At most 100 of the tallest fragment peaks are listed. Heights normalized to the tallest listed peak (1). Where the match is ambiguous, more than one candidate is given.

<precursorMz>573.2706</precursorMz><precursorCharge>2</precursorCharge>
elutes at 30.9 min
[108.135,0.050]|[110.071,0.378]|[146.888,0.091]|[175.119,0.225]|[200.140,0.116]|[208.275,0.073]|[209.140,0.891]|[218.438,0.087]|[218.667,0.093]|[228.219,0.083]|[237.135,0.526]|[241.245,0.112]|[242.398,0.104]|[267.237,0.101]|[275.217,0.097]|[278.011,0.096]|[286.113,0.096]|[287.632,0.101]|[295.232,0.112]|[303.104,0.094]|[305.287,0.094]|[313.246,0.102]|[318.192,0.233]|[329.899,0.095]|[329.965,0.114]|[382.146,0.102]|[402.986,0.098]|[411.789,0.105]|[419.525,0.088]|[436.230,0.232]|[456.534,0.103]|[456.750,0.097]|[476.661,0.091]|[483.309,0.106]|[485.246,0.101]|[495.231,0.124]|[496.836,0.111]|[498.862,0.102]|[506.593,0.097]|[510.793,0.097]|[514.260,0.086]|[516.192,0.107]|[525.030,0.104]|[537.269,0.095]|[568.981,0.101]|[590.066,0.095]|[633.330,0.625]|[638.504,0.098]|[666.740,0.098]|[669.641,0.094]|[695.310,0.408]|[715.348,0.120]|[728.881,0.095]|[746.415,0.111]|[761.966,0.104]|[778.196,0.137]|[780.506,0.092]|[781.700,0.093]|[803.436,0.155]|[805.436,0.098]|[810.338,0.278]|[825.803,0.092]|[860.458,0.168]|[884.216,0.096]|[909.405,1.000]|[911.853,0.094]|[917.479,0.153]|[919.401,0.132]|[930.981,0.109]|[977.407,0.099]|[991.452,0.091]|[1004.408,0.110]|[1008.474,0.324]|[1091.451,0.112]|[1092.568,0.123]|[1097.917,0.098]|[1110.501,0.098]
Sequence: HVVDSGDFNR [0.99]
Matched intensity: 38% | Bonds covered: 6 of 9 | Source protein: aspartate carbamoyltransferase (CHLRE_02g079700v5, A0A2K3E0J4) | Species: Chlamydomonas reinhardtii | Measured neutral mass: 1144.527 Da | Residues whose order the peaks leave open: S5-D7, F8-N9
Ion assignments: y1 (175.119); y3 (436.230); y6 (695.310); y7 (810.338); y8 (909.405); y9 (1008.474); b2 (237.135); y9-NH3 (991.452); b3-H2O (318.192); a2 (209.140); imm. H (110.071)

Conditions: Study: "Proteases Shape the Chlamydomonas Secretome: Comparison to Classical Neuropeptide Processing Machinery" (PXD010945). Organism: Chlamydomonas reinhardtii. Recorded for this sample: material: soluble secretome of mating gametes; extract: SDS-PAGE gel slice, tryptic digest. enzyme=trypsin. Measurements were performed with Orbitrap Fusion as the instrument.